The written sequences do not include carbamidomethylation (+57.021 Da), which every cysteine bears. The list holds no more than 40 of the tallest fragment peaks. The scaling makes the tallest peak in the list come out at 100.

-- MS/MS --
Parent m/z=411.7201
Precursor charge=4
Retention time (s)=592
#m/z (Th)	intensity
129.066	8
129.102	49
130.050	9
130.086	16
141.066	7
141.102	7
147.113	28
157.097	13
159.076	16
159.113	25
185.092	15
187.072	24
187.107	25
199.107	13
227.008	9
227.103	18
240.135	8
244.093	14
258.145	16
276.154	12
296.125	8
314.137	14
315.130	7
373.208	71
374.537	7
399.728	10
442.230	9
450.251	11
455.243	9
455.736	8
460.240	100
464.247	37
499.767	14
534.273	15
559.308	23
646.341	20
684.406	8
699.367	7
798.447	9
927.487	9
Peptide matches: {"KKLGAGEGGEASVSPEK": 0.99}
Backbone bonds with an ion: 10 of 16; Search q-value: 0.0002; Taxon: Homo sapiens; Order taken from the database: L3-E7
Annotation:
129.066 int(GA)
129.102 b2++
130.086 y1-NH3+
141.066 int(AS-H2O)
147.113 y1+
157.097 int(SP-CO)
159.076 int(AS)
185.092 int(SP)
187.072 int(GE)
187.107 y3++
199.107 int(PE-CO)
227.103 int(PE)
244.093 int(GEG)
258.145 y2-H2O+
276.154 y2+
296.125 int(SPE-H2O)
314.137 int(SPE)
315.130 int(GAGE)
373.208 y3+
399.728 b9++
442.230 y4-H2O+
455.243 b10-H2O++
455.736 b10-NH3++
460.240 y4+
464.247 b10++
499.767 b11++
534.273 b12-H2O++
559.308 y5+
646.341 y6+
684.406 b7+
699.367 y7-H2O+
798.447 b9+
927.487 b10+

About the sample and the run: Organism(s): Homo sapiens. The sample was digested using trypsin. For these measurements the instrument was Orbitrap Exploris 480 and fragmentation was done by HCD.